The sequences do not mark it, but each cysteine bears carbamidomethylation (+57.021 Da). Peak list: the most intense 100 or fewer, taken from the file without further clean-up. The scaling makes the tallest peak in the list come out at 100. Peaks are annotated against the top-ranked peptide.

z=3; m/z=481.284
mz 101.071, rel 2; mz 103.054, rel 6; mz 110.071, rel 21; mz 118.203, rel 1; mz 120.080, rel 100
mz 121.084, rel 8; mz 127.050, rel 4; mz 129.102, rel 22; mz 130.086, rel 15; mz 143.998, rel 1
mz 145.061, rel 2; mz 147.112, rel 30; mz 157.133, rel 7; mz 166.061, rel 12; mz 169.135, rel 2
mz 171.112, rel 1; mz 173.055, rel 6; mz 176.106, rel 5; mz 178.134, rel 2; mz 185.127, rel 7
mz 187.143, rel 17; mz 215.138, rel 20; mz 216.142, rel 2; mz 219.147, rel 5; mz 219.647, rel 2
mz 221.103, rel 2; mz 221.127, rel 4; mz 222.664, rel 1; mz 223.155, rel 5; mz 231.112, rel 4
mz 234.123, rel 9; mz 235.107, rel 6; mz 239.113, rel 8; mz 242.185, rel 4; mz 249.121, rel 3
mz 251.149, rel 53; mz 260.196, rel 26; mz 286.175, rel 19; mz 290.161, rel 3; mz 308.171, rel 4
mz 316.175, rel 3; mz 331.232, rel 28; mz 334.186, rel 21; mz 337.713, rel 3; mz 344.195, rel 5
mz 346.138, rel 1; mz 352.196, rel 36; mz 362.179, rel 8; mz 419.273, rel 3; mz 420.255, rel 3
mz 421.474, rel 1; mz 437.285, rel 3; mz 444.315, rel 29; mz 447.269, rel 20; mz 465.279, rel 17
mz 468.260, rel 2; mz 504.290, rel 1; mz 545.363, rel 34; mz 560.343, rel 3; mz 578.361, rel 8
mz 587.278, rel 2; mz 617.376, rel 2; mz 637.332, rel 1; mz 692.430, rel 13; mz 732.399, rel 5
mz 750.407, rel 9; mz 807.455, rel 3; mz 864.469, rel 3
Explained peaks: 147.112 (y1) | 260.196 (y2) | 331.232 (y3) | 444.315 (y4) | 222.664 (y4++) | 545.363 (y5) | 692.430 (y6) | 807.455 (y7) | 251.149 (b2) | 352.196 (b3) | 465.279 (b4) | 578.361 (b5) | 750.407 (b7) | 129.102 (y1-H2O) | 130.086 (y1-NH3) | 242.185 (y2-H2O) | 337.713 (y6-H2O++) | 334.186 (b3-H2O) | 447.269 (b4-H2O) | 617.376 (b6-H2O) | 732.399 (b7-H2O) | 223.155 (a2) | 437.285 (a4) | 145.061 (GD-CO internal) | 157.133 (LA-CO internal) | 171.112 (LG internal) | 173.055 (GD internal) | 185.127 (LA internal) | 187.143 (TL-CO internal) | 215.138 (TL internal) | 221.103 (HT-H2O internal) | 221.127 (FT-CO internal) | 231.112 (FT-H2O internal) | 239.113 (HT internal) | 249.121 (FT internal) | 286.175 (TLA internal) | 110.071 (imm H) | 120.080 (imm F) | 121.084 (imm F M+1) | 216.142 (TL internal M+1)
Candidate: IHTLLGDFTLALK (99%)
Modified residues: none | Formula: C68H112N16O18 | Monoisotopic mass: 1440.8341 Da | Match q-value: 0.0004 | Source protein: Eukaryotic translation initiation factor 3 subunit L (DASC09_021430, A0AAV5QJ08) | Location: 242-254 | Neutral mass: 1440.830 Da | Order taken from the database: I1-H2

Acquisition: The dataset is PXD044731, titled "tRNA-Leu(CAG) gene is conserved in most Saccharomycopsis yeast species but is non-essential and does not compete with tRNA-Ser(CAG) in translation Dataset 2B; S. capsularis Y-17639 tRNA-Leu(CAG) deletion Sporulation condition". This one is from Saccharomycopsis capsularis. Recorded for this sample: strain: NRRL Y-17639; genotype: tRNA-Leu(CAG) deletion; material: cells; treatment: sporulation condition; medium: YM agar; time: 24 days at 25 °C. The protein sample was treated with trypsin for digestion. The mass spectrometer used for acquisition was Q Exactive. Fragment peaks have been charge-reduced to 1+ wherever their charge could be determined.